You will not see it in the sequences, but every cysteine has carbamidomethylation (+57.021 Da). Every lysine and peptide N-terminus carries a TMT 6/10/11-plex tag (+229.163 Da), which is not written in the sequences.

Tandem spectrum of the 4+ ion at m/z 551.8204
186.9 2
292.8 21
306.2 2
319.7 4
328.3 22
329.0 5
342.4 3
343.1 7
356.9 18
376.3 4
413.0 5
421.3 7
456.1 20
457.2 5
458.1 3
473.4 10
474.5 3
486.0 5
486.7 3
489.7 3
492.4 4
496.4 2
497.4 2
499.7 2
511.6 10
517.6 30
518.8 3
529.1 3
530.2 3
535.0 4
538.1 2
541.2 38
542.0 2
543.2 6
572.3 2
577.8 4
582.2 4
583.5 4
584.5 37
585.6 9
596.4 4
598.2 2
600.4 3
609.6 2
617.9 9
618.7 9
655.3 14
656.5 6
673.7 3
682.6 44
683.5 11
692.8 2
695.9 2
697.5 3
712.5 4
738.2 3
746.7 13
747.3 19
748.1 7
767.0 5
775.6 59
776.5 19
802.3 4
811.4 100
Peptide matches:
- LLQAGEENQVLELLIHR: 0.99
Modifications: only the fixed ones
Explained intensity: 68%
Cleavages seen: 8 of 16
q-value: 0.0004
Species: Homo sapiens
Neutral mass: 2203.252 Da
Fragment ions:
292.8	b3²⁺
328.3	b4²⁺
343.1	b1
356.9	b5²⁺
456.1	b2
457.2	b2 isotope
517.6	y13³⁺
538.1	y4
541.2	y14³⁺
584.5	b3
585.6	b3 isotope
617.9	y10²⁺
655.3	b4
656.5	b4 isotope
682.6	y11²⁺
747.3	y12²⁺
775.6	y13²⁺
811.4	y14²⁺

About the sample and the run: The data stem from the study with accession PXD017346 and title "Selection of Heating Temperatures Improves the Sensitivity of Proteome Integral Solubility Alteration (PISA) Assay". The sample was prepared from Homo sapiens. The study evaluates how the choice of heating temperatures affects the sensitivity of the proteome integral solubility alteration (PISA) thermal shift assay. Human cell line lysate was treated with a ligand (here 10 mM NAD) or control, heated at selected temperatures (52 and 54 °C), and the soluble fractions were compared by TMT-based quantitative proteomics. Conditions of this sample: material: cell line lysate. Digestion of the proteins employed trypsin. For these measurements the instrument was Orbitrap Fusion and fragmentation was done by CID. Fragment masses are of low resolution, good to about 0.5 m/z.